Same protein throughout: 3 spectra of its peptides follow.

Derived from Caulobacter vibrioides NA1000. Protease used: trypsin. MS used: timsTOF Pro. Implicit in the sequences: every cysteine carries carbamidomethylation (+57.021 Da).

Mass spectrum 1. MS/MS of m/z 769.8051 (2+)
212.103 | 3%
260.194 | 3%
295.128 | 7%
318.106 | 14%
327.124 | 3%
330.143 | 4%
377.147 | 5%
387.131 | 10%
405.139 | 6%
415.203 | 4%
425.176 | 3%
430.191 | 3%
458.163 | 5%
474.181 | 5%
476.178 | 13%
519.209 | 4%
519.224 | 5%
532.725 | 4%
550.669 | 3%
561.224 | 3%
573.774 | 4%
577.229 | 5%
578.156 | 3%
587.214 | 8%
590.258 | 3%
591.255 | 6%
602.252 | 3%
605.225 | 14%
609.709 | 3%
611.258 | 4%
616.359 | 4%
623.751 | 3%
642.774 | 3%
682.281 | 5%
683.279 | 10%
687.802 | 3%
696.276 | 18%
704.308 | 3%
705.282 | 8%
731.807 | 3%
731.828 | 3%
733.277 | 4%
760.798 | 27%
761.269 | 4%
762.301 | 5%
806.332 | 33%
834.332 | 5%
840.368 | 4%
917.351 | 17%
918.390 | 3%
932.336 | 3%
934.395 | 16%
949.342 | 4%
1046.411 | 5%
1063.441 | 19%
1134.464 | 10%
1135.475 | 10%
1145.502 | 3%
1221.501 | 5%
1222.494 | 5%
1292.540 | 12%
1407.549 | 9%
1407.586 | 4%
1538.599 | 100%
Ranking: {"MDASAEQTDAHSFE": 0.99}
Peak annotations: 295.128 is y2, 519.224 is y4, 590.258 is y5, 705.282 is y6, 806.332 is y7, 934.395 is y8, 1063.441 is y9, 1134.464 is y10, 1221.501 is y11, 611.258 is y11(2+), 1292.540 is y12, 1407.549 is y13, 318.106 is b3, 405.139 is b4, 476.178 is b5, 605.225 is b6, 733.277 is b7, 834.332 is b8, 949.342 is b9, 696.276 is b13(2+), 917.351 is y8-NH3, 1046.411 is y9-NH3, 602.252 is y11-H2O(2+), 387.131 is b4-H2O, 458.163 is b5-H2O, 587.214 is b6-H2O, 932.336 is b9-NH3, 377.147 is a4, 577.229 is a6, 760.798 is prec-H2O(2+), 1538.599 is prec, 425.176 is TDAH internal, 430.191 is AEQT internal, 474.181 is EQTD internal, 1135.475 is y10 13C, 1222.494 is y11 13C

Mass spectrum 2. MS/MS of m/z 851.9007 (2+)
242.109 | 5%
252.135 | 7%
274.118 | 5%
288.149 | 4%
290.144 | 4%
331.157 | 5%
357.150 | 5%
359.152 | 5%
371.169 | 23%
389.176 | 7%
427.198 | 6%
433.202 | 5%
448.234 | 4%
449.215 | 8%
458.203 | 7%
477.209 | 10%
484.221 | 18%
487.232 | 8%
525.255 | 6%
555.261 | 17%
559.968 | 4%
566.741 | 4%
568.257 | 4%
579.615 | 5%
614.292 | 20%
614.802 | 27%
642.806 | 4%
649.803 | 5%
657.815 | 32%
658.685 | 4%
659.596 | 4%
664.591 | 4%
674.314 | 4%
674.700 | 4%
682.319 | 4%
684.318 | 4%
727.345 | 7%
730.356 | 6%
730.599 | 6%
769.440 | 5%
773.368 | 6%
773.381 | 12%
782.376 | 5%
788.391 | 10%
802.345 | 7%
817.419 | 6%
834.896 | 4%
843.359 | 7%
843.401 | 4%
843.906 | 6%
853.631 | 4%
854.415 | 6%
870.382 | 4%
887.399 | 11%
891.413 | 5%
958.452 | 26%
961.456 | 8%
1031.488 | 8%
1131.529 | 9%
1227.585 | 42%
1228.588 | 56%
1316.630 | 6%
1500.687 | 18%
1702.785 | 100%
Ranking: {"TTWSPTAANAFAGHDR": 0.99}
Peak annotations: 290.144 is y2, 427.198 is y3, 484.221 is y4, 555.261 is y5, 773.368 is y7, 887.399 is y8, 958.452 is y9, 1227.585 is y12, 614.292 is y12(2+), 657.815 is y13(2+), 1500.687 is y14, 389.176 is b3, 674.314 is b6, 684.318 is y6-H2O, 870.382 is y8-NH3, 371.169 is b3-H2O, 458.203 is b4-H2O, 727.345 is b7-H2O, 1131.529 is b11-NH3, 843.401 is prec-NH3(2+), 1702.785 is prec, 843.906 is prec-NH3(2+) 13C, 1228.588 is y12 13C

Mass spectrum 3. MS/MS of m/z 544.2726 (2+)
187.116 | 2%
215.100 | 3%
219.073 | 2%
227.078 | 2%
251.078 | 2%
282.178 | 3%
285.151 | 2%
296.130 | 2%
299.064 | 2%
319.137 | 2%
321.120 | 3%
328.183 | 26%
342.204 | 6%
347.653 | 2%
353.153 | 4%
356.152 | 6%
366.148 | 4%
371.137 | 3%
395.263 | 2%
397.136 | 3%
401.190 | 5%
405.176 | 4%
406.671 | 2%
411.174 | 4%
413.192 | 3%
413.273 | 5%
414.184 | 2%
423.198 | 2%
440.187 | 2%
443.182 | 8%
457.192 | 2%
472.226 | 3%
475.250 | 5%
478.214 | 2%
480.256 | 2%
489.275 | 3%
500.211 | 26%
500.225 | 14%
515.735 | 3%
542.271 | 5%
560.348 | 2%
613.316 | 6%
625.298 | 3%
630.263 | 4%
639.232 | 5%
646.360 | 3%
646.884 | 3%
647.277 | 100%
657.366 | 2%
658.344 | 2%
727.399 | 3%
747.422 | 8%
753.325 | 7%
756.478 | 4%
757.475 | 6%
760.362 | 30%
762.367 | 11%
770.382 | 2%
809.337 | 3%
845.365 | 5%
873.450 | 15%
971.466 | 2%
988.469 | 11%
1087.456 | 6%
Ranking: {"VDLIFGSHAE": 0.99}
Peak annotations: 356.152 is y3, 443.182 is y4, 500.211 is y5, 647.277 is y6, 760.362 is y7, 873.450 is y8, 988.469 is y9, 215.100 is b2, 328.183 is b3, 353.153 is GSHA internal

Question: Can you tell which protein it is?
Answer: Catalase-peroxidase (katG, O31066).

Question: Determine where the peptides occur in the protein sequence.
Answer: MDASAEQTDAHSFE (558-571), TTWSPTAANAFAGHDR (653-668), VDLIFGSHAE (680-689).

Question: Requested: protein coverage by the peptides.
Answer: 40 of the 727 residues, or 6%.